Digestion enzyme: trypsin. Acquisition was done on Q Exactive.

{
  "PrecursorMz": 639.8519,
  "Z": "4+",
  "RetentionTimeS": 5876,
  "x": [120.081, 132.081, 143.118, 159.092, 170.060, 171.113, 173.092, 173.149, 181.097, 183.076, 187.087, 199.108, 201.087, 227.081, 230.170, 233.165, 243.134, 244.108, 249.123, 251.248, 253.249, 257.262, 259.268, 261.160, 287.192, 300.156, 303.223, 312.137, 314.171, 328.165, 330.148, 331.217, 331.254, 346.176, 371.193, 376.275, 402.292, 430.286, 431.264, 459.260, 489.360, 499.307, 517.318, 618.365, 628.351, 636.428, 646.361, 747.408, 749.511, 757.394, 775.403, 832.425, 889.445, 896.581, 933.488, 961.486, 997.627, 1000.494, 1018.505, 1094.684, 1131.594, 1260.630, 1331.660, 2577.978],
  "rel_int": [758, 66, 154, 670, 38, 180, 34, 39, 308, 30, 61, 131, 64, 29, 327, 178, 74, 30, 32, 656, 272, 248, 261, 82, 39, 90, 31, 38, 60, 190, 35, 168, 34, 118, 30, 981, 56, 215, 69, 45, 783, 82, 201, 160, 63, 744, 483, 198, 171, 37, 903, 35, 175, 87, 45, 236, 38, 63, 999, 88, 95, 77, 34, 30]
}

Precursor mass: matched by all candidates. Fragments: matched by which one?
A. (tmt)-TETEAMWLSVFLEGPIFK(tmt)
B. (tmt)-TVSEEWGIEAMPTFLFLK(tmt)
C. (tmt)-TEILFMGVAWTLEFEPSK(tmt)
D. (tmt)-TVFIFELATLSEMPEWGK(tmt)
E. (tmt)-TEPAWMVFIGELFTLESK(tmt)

The answer is B. Matched ions (b and y): 3 for A, 17 for B, 2 for C, 3 for D and 3 for E.

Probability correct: 0.99
Fragment ions: 120.081 imm(F); 143.118 internal GI-CO; 159.092 imm(W); 171.113 internal GI; 173.092 internal EA-CO; 181.097 internal PT-H2O; 183.076 internal EA-H2O; 199.108 internal PT; 201.087 internal EA; 230.170 intact tag; 233.165 internal FL-CO; 243.134 internal IE; 244.108 internal WG; 249.123 internal TF; 261.160 internal FL; 300.156 internal GIE; 303.223 a(1); 312.137 internal MPT-H2O; 314.171 internal IEA; 328.165 internal PTF-H2O; 330.148 internal MPT; 331.217 b(1); 346.176 internal PTF; 371.193 internal GIEA; 376.275 y(1); 402.292 a(2); 430.286 b(2); 459.260 internal PTFL; 489.360 y(2); 499.307 b(3)-H2O; 517.318 b(3); 618.365 a(4); 628.351 b(4)-H2O; 636.428 y(3); 646.361 b(4); 747.408 a(5); 749.511 y(4); 757.394 b(5)-H2O; 775.403 b(5); 896.581 y(5); 933.488 a(6); 961.486 b(6); 997.627 y(6); 1000.494 b(7)-H2O; 1018.505 b(7); 1094.684 y(7); 1131.594 b(8); 1260.630 b(9); 1331.660 b(10)